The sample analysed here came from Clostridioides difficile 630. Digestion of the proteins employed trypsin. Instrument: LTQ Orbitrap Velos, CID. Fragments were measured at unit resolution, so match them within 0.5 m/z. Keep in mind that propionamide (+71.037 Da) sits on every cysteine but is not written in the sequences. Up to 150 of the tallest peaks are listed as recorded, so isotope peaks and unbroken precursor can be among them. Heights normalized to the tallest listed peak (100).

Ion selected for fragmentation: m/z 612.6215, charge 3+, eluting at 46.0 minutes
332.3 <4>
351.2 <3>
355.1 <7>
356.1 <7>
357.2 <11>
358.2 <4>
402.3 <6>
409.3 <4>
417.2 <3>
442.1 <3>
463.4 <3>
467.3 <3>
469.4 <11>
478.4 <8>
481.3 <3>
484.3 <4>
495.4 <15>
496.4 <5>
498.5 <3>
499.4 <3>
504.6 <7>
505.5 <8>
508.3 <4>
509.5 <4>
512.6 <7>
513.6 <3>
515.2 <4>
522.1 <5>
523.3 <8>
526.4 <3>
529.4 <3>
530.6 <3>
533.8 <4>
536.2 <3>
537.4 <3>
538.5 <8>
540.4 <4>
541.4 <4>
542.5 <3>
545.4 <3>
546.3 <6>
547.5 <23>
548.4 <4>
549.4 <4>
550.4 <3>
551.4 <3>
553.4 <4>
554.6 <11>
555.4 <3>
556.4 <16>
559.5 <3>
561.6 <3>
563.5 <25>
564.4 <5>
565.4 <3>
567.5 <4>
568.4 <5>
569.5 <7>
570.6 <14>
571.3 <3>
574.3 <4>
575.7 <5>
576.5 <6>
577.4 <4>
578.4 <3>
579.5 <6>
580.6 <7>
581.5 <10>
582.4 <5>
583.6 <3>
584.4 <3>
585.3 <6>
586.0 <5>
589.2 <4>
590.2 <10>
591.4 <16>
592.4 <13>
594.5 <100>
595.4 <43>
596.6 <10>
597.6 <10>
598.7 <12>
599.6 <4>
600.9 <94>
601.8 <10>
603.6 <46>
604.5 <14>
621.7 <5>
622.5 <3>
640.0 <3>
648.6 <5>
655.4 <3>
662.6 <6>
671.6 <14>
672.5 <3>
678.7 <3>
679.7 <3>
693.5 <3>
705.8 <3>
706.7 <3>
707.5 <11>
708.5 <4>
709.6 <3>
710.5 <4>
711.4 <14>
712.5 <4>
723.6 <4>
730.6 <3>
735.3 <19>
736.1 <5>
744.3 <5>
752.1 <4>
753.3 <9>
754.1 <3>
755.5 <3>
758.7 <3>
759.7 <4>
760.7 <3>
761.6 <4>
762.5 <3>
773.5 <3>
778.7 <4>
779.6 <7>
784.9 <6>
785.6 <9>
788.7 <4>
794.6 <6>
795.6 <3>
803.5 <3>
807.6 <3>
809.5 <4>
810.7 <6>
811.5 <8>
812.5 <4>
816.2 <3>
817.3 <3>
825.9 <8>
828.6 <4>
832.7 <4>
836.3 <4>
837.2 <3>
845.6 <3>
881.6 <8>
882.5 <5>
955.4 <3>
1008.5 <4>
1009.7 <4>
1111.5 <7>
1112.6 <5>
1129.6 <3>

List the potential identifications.
VSEFM[Oxidation]TPM[Oxidation]SSIVYANK, probability 0.99

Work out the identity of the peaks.
332.3 = y3, 463.4 = b4, 469.4 = b8-H2O++, 478.4 = b8++, 495.4 = y4, 496.4 = y4 13C, 554.6 = y10-H2O++, 556.4 = b10-H2O++, 563.5 = y10++, 594.5 = y5, 595.4 = y5 13C, 671.6 = b12++, 707.5 = y6, 708.5 = y6 13C, 711.4 = b6, 712.5 = b6 13C, 753.3 = b13++, 794.6 = y7, 795.6 = y7 13C, 881.6 = y8, 882.5 = y8 13C, 1129.6 = b10